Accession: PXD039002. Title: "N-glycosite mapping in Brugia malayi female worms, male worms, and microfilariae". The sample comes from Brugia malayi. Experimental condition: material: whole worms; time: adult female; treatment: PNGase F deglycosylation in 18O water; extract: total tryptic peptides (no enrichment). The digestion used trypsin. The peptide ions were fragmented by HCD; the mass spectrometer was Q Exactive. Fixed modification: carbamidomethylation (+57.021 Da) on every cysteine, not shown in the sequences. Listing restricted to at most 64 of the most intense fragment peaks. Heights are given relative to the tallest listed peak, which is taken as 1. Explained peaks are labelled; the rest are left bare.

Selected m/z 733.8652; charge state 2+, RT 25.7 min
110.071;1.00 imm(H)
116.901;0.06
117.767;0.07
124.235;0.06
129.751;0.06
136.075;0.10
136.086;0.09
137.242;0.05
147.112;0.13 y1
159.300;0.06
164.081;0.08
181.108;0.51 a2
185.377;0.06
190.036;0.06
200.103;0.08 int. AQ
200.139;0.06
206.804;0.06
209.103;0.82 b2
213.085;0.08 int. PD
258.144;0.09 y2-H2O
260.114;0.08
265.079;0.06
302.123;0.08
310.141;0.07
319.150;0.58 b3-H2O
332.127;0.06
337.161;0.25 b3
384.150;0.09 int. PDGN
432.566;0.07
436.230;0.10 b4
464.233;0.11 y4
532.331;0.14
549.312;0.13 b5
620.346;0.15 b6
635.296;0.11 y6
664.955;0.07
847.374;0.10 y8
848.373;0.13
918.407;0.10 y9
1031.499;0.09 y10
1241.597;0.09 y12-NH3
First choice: HAQVIAPDGNTSEK (0.99)
PTMs: none; Molecular formula: C61H99N19O23; Precursor mass error: -0.2 ppm; Matched intensity: 74%; Bond coverage: 8 of 13; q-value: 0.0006; Residues the ladder does not order: H1-A2, P7-D8, G9-N10, T11-E13